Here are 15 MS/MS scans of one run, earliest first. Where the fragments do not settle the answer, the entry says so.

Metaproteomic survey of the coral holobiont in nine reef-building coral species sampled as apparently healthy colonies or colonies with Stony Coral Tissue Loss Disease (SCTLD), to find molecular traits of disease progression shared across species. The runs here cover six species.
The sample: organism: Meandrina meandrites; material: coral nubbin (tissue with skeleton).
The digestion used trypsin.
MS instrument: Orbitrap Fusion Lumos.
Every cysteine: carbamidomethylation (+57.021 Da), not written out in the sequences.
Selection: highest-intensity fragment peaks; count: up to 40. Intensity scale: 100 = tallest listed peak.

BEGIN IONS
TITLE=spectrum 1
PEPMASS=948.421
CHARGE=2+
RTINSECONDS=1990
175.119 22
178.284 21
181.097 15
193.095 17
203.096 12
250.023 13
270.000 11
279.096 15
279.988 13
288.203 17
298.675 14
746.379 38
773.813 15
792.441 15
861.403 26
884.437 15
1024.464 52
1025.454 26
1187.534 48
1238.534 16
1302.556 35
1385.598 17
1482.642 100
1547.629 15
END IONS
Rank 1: GYKPM(ox)DYYDNNTELR selected as M+1
Confidence: secure
Modified residues: oxidation on M5
Matched peaks:
ion	m/z
y1	175.119
a2	193.095
DY internal	279.096
y2	288.203
y6	746.379
y7	861.403
y8	1024.464
y9	1187.534
y10	1302.556
y11-CH4SO	1385.598
y12-CH4SO	1482.642

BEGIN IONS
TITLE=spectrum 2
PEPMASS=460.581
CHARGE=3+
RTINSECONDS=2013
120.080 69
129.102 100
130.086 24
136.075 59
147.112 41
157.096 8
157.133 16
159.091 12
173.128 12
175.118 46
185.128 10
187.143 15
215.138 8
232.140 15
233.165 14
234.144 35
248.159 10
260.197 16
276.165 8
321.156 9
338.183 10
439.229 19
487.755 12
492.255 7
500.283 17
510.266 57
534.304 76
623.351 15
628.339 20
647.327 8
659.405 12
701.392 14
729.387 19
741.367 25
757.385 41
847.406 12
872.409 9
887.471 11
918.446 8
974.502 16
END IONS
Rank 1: TRLEQEIATYR
Confidence: probable
Modified residues: none
Matched peaks:
ion	m/z
immonium Y	136.075
y1	175.118
y2-NH3	321.156
y2	338.183
y3	439.229
y4-H2O	492.255
b4	500.283
y4	510.266
y5	623.351
b5	628.339
a6	729.387
b6	757.385

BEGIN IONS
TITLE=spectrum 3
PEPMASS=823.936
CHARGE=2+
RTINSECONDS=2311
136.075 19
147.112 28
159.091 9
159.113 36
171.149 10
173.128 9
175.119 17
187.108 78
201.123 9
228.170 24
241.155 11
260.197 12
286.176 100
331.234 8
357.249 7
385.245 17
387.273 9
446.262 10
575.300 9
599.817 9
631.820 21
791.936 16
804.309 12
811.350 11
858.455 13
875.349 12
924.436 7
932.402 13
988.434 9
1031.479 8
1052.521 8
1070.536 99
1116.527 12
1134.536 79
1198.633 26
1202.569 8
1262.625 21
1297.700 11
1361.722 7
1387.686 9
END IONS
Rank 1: not identified

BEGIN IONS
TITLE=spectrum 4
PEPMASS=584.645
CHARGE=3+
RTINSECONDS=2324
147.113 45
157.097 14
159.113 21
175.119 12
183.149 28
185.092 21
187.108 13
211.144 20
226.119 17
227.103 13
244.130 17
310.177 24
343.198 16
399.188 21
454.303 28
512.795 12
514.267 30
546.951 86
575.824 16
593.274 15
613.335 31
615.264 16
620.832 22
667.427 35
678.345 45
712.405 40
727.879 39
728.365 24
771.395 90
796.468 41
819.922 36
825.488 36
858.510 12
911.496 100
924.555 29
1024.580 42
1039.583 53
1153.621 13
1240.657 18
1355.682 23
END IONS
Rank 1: none found

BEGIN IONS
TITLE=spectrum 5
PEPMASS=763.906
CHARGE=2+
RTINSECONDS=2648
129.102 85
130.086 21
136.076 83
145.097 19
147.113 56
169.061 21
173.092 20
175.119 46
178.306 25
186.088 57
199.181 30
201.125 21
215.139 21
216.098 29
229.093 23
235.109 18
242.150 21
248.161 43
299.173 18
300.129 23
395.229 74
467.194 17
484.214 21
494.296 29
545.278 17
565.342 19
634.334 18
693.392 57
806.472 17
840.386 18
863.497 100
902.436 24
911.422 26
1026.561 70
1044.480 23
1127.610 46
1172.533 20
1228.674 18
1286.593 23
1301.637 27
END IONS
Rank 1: ANNTPYGLAAGVFTK selected as M+3
Confidence: probable
Also possible: ANNPTYGLAAGVFTK selected as M+3 [outside chance]
The order of two neighbouring residues is in doubt.
Modified residues: none
Matched peaks under the best match:
ion	m/z
y1-H2O	129.102
y1-NH3	130.086
immonium Y	136.076
y1	147.113
b2-NH3	169.061
b2	186.088
NT internal	216.098
NN internal	229.093
GLA internal	242.150
y2	248.161
AAGV internal	299.173
b3	300.129
y3	395.229
y4	494.296
y7	693.392
y8	806.472
y9	863.497
b9	902.436
y10	1026.561

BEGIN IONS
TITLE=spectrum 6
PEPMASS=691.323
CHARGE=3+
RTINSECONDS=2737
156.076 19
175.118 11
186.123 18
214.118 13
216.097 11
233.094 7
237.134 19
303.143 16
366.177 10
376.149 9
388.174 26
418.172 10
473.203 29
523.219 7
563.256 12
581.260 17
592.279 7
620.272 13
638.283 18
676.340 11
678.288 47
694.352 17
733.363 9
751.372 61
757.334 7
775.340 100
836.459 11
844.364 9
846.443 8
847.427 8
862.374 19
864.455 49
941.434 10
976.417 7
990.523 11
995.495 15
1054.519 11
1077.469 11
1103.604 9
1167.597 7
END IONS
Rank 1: LHENTIGVMTNSPPYDFH
Confidence: secure
Modified residues: none
Matched peaks:
ion	m/z
y1	156.076
NT internal	216.097
MT internal	233.094
y2	303.143
PYD internal	376.149
y6^2+	388.174
y3	418.172
PPYD internal	473.203
PYDF internal	523.219
PPYDF internal	620.272
y5	678.288
y6-H2O	757.334
y6	775.340
a8	836.459
y7-H2O	844.364
b8-H2O	846.443
b8-NH3	847.427
y7	862.374
b8	864.455
y8	976.417
b9	995.495
y9	1077.469

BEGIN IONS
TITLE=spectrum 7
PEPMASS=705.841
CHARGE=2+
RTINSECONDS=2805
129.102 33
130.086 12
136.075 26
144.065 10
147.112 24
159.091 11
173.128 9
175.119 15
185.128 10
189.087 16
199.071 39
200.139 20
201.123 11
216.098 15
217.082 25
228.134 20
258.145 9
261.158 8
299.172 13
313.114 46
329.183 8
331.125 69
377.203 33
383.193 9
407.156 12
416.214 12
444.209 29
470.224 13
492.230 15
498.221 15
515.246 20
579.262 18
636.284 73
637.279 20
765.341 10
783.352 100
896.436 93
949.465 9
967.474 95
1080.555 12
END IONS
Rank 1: no confident match

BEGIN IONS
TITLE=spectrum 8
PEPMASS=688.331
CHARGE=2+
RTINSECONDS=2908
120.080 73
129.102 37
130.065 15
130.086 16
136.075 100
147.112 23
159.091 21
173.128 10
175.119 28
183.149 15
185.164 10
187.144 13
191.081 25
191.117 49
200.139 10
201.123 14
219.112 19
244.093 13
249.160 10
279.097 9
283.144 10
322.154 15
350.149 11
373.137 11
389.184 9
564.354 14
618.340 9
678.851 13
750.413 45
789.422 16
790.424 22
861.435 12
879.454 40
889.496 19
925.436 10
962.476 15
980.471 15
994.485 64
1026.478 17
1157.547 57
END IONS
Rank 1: AFYDEGEYIIR
Confidence: secure
Modified residues: none
Matched peaks:
ion	m/z
immonium F	120.080
immonium Y	136.075
y1	175.119
a2	191.117
b2	219.112
YD internal	279.097
y4	564.354
y6	750.413
y7	879.454
y8	994.485
y9	1157.547

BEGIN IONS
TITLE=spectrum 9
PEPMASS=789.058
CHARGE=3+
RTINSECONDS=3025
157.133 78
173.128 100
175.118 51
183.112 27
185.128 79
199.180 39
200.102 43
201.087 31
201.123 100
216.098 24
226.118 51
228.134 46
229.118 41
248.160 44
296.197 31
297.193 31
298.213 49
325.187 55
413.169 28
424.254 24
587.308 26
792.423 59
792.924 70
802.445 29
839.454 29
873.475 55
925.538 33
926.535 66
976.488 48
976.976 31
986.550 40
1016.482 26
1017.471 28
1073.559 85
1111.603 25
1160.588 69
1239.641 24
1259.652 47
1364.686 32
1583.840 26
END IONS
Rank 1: LDGNSM(ox)FPGAVVSPHYDSLLTK selected as M+1
Confidence: probable
Modified residues: oxidation on M6
Matched peaks:
ion	m/z
a2	201.123
PGA internal	226.118
GAV internal	228.134
b2	229.118
y2	248.160
PGAV internal	325.187
PGAVV internal	424.254
y15^2+	792.423
y15^2+ M+1	792.924
y7	839.454
y9	1073.559
y10	1160.588
y11	1259.652
y15	1583.840

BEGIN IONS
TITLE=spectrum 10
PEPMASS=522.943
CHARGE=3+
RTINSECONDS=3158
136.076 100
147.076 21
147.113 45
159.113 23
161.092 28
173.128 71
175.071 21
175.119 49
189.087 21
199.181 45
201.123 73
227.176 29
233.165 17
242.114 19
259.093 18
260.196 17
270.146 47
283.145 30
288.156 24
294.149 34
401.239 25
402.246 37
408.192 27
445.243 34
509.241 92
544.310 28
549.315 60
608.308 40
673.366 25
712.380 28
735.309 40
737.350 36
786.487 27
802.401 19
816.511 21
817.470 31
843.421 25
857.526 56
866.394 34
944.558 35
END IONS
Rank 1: SSLLLSVEEVTNM(ox)K selected as M+1
Confidence: secure
Modified residues: oxidation on M13
Matched peaks:
ion	m/z
a2	147.076
y1	147.113
b2	175.071
b3-H2O	270.146
b3	288.156
y2	294.149
b4	401.239
y3	408.192
y4-CH4SO	445.243
y4	509.241
y5-CH4SO	544.310
y5	608.308
y6	737.350
y7	866.394

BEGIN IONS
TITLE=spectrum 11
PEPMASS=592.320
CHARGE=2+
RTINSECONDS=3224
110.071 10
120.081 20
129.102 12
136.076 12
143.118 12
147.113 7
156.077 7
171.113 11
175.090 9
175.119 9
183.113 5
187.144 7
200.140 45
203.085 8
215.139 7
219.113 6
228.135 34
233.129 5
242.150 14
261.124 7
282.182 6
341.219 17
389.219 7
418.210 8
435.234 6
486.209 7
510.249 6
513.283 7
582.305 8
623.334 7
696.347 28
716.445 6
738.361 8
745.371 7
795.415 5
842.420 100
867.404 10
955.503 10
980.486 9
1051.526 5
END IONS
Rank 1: NLLPYFPYR selected as M+1
Confidence: secure
Modified residues: none
Matched peaks:
ion	m/z
immonium F	120.081
immonium Y	136.076
y1	175.119
a2	200.140
b2	228.135
PY-CO internal	233.129
PY internal	261.124
b3	341.219
y3-NH3	418.210
y3	435.234
y4	582.305
y5	745.371
y6	842.420
y7	955.503

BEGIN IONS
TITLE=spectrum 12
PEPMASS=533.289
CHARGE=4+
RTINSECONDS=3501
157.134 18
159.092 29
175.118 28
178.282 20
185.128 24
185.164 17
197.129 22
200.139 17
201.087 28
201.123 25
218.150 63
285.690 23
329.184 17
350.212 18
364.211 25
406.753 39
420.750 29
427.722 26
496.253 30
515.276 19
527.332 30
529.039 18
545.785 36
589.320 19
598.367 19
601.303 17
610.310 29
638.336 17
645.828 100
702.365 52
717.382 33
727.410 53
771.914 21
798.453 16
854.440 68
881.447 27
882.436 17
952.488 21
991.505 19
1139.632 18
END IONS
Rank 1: no reliable match

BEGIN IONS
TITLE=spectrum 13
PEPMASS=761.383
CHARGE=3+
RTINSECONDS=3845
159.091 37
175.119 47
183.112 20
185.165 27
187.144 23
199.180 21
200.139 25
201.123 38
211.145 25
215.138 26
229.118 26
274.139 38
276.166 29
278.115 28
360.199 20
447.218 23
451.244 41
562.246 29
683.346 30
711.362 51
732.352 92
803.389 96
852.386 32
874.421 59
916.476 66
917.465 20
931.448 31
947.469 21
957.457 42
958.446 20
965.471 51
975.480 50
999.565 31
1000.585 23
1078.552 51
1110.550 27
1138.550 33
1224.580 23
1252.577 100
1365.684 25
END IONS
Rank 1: RFFPYYTYNILAGLDNEGK selected as M+1
Confidence: secure
Modified residues: none
Matched peaks:
ion	m/z
LD-CO internal	201.123
LD internal	229.118
YN internal	278.115
y4	447.218
b3	451.244
y5	562.246
b10^2+	683.346
b5	711.362
y7	732.352
y8	803.389
b6	874.421
y9	916.476
b7-H2O	957.457
b7-NH3	958.446
b7	975.480
b8	1138.550
a9	1224.580
b9	1252.577
b10	1365.684

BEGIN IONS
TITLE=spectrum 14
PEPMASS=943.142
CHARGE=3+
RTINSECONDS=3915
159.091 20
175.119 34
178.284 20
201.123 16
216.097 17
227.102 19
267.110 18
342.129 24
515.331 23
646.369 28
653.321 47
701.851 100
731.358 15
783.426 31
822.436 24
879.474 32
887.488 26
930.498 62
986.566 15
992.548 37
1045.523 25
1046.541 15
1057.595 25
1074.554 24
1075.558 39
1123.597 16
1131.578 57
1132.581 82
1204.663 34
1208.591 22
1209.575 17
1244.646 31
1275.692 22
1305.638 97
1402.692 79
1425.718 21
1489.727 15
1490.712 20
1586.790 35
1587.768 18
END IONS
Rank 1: KLHENTIGVMTNSPPYDFHMLNLR
Confidence: secure
Modified residues: none
Matched peaks:
ion	m/z
y1	175.119
NT internal	216.097
HE internal	267.110
y4	515.331
y5	646.369
y10^2+	653.321
y11^2+	701.851
y6	783.426
y7	930.498
b9	992.548
y8	1045.523
b10	1123.597
y9	1208.591
y10	1305.638
y11	1402.692
b13	1425.718
y12	1489.727

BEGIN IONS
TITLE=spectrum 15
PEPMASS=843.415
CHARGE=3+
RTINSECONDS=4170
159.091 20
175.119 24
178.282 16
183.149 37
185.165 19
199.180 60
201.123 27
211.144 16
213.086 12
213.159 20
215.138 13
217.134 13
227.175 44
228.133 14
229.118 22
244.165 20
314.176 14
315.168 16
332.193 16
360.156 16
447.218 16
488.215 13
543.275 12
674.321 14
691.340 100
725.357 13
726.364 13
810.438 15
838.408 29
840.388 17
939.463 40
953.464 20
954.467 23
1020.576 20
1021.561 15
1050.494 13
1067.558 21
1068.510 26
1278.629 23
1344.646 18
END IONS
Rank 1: LILAEFDFN(deam)GEPLETFPFDQGK
Confidence: probable
Modified residues: deamidation on N9
Matched peaks:
ion	m/z
PL-CO internal	183.149
a2	199.180
PL internal	211.144
b2	227.175
y3-NH3	315.168
y3	332.193
PFD internal	360.156
y4	447.218
PFDQ internal	488.215
y6-NH3	674.321
y6	691.340
y7	838.408
y8	939.463
y9-H2O	1050.494
y9	1068.510
y11	1278.629